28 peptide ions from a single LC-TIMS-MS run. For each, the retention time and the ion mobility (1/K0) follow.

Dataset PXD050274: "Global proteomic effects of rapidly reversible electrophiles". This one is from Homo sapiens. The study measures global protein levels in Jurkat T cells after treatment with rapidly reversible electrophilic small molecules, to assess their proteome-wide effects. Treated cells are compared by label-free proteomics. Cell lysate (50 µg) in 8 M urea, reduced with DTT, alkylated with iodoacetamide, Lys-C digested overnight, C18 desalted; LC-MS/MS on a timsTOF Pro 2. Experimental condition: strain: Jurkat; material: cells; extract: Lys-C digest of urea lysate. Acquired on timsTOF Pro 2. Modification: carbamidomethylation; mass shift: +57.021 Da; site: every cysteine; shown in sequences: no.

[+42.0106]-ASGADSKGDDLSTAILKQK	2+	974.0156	28.0	1.144
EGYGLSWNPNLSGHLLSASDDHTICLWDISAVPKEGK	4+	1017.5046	43.2	1.194
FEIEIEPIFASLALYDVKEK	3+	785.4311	52.3	1.065
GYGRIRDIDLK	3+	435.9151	23.0	0.728
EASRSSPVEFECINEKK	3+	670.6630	21.8	0.944
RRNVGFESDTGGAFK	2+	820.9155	20.9	1.031
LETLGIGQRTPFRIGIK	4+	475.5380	33.7	0.788
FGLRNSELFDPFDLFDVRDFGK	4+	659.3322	51.6	0.911
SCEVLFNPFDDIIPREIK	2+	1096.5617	46.0	1.254
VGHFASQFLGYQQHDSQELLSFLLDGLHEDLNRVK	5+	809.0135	50.2	1.007
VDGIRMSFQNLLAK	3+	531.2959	37.9	0.785
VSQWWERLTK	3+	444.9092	32.8	0.733
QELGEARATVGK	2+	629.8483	17.4	0.950
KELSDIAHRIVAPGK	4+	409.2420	24.6	0.764
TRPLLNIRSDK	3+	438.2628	20.4	0.765
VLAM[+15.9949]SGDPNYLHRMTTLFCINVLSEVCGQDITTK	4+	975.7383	47.7	1.124
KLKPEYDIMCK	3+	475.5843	22.5	0.824
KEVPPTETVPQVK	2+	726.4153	21.4	0.990
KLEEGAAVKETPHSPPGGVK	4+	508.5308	17.9	0.892
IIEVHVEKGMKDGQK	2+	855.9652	21.6	1.122
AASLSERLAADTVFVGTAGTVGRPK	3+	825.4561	34.3	1.110
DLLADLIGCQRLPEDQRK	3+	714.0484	39.6	0.919
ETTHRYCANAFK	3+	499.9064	16.5	0.788
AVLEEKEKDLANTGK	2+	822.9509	19.7	1.068
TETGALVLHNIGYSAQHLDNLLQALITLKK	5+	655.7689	51.9	0.917
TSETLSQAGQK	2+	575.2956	15.2	0.863
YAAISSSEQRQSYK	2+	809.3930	17.9	1.035
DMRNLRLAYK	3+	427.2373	24.6	0.718